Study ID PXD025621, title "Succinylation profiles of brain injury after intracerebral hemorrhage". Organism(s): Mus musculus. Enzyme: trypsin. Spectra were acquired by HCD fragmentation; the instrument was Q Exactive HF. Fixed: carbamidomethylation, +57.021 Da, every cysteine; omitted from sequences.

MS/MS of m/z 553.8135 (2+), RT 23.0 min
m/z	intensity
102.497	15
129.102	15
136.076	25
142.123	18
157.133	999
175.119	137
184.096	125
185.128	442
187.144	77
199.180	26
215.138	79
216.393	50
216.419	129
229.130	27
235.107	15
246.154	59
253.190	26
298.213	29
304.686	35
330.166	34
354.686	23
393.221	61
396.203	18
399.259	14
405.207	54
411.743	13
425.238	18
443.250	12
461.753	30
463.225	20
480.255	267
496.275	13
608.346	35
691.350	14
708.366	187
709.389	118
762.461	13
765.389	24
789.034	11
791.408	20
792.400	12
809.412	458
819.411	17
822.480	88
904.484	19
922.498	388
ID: AIITK(succ)SFAR
How sure: 99%
Mods: succinylation on K5
Calculated mass: 1105.6132 Da
Cleavages seen: 7 of 8
Protein: Aconitate hydratase, mitochondrial (Aco2, Q99KI0)
Taxon: Mus musculus
Fragment assignments: 157.133 -> a2, 175.119 -> y1, 185.128 -> b2, 187.144 -> int IT-CO, 215.138 -> int IT, 229.130 -> y2-NH3, 235.107 -> int SF, 246.154 -> y2, 298.213 -> b3, 330.166 -> int TK(succ), 354.686 -> y5++, 393.221 -> y3, 396.203 -> y6-H2O++, 399.259 -> b4, 405.207 -> y6++, 425.238 -> int ITK(succ)-H2O, 443.250 -> int ITK(succ), 461.753 -> y7++, 463.225 -> y4-NH3, 480.255 -> y4, 708.366 -> y5, 791.408 -> y6-H2O, 809.412 -> y6, 904.484 -> y7-H2O, 922.498 -> y7